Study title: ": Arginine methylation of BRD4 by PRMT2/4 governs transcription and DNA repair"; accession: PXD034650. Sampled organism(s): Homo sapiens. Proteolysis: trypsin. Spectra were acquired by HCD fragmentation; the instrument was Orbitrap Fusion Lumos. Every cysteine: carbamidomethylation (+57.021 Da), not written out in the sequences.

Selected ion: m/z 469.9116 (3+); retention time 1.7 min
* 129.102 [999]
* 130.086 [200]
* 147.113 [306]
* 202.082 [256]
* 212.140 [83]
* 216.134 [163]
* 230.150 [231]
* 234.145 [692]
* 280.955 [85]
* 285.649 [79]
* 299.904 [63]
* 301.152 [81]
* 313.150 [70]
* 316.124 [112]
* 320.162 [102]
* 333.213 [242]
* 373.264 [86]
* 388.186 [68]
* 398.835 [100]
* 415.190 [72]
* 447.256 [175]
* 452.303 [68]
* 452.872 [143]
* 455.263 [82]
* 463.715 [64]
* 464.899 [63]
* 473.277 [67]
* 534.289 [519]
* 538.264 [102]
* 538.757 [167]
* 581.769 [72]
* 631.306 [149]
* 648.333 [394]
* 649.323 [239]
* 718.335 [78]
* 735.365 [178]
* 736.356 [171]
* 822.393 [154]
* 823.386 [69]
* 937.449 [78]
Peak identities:
mz,ion
147.113,y1
234.145,y2
333.213,y3
447.256,y4
534.289,y5
648.333,y6
735.365,y7
822.393,y8
230.150,b2
538.264,b10^2
631.306,b12^2
129.102,y1-H2O
130.086,y1-NH3
216.134,y2-H2O
718.335,y7-NH3
212.140,b2-H2O
455.263,b4-NH3
202.082,int. NS
301.152,int. SNV
316.124,int. NNS
415.190,int. NSNV
Best match: TKKNNSSNSNVSK (secure)
Modified residues: none; Theoretical neutral mass: 1406.7114 Da; Bond coverage: 9 of 12; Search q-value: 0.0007; Protein: Bromodomain-containing protein 4 (BRD4, O60885); Residues: 573-585; Species: Homo sapiens